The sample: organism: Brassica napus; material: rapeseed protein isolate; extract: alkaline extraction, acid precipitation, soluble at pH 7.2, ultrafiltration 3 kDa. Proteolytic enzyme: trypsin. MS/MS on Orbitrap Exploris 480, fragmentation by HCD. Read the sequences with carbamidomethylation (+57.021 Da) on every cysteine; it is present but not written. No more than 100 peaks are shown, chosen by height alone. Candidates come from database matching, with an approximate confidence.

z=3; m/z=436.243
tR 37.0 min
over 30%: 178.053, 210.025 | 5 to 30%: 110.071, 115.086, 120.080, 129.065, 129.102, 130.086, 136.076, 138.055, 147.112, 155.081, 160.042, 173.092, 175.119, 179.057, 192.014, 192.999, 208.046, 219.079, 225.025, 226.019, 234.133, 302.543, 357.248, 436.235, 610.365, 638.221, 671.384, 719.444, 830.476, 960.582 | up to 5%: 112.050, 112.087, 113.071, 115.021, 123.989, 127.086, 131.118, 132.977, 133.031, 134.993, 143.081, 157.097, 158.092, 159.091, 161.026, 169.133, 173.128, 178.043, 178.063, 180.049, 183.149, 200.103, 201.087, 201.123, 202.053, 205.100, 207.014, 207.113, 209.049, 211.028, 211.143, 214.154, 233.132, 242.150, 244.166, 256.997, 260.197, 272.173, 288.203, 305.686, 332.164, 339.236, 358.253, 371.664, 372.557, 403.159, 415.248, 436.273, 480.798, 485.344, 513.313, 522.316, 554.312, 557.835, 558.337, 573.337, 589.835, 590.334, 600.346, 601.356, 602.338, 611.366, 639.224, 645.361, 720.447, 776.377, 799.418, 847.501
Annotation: 129.102 is y1-18 | 129.065 is b2 | 147.112 is y1 | 357.248 is y3 | 130.086 is y1-17 | 120.080 is immonium F | 719.444 is y6 | 960.582 is y8 | 830.476 is y7-17 | 554.312 is y9^2+ | 522.316 is y9-64^2+ | 847.501 is y7 | 480.798 is y8^2+ | 485.344 is y4 | 358.253 is y3 M+1 | 720.447 is y6 M+1 | 557.835 is y10-64^2+ | 200.103 is b3 | 260.197 is y2 | 415.248 is y7-18^2+ | 590.334 is y10^2+ M+1 | 558.337 is y10-64^2+ M+1 | 339.236 is y3-18 | 589.835 is y10^2+
Call: GAAM[Oxidation]LQSFKPIK
Reliability: 99%
Competing matches: none found
Modifications: oxidation on M4; Calculated monoisotopic mass: 1305.7115 Da; Matched intensity: 22%; Cleavages seen: 9 of 11; Protein match: BnaCnng34690D protein (BnaCnng34690D, A0A078J7H4)